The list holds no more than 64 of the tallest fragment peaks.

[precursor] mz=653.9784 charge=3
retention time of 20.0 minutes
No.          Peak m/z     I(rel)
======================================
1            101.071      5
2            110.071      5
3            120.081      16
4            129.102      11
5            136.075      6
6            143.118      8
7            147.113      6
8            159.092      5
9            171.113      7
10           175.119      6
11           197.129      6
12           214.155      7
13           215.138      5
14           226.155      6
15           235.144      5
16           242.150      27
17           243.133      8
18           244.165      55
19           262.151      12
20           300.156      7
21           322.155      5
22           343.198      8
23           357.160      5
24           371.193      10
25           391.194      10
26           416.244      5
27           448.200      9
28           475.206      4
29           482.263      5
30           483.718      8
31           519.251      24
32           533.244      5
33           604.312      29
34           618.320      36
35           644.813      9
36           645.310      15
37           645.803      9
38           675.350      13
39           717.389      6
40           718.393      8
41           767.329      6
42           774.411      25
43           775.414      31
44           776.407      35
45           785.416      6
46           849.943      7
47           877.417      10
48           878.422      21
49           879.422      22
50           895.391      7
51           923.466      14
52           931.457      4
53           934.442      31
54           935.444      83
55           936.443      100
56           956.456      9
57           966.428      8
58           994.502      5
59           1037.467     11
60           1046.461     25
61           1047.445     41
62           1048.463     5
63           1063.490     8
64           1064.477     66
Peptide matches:
* LGHNETDQAAFTAPMQTK	99%
PTMs: none
Error: -1.1 ppm
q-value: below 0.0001
Species: Akkermansia muciniphila
Annotation: 101.071 is Imm-Q, 110.071 is Imm-H, 120.081 is Imm-F, 129.102 is y1-H2O, 143.118 is a2, 147.113 is y1, 171.113 is b2, 357.160 is int(PMQ), 448.200 is b8++, 475.206 is b9-NH3++, 483.718 is b9++, 533.244 is b5-H2O, 604.312 is y5, 675.350 is y6, 767.329 is b7, 895.391 is b8, 923.466 is y8, 966.428 is b9, 994.502 is y9, 1037.467 is b10
Probable co-eluting peptide: AGLEGCGVVQESR [z=2] - 175.119 is y1, 242.150 is b3, 262.151 is y2, 371.193 is b4, 391.194 is y3, 519.251 is y4, 618.320 is y5, 717.389 is y6, 774.411 is y7, 877.417 is y8, 934.442 is y9, 1063.490 is y10

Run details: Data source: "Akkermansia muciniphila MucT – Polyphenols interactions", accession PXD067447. The sample analysed here came from Akkermansia muciniphila ATCC BAA-835. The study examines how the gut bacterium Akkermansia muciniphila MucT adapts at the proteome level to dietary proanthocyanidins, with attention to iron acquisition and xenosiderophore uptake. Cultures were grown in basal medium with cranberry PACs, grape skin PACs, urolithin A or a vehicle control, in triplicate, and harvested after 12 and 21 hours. The sample: strain: MucT (ATCC BAA-835); material: cells; medium: basal medium; treatment: vehicle control; time: 21 h. Proteins were digested with trypsin. Recorded with HCD fragmentation (instrument: Orbitrap Exploris 480).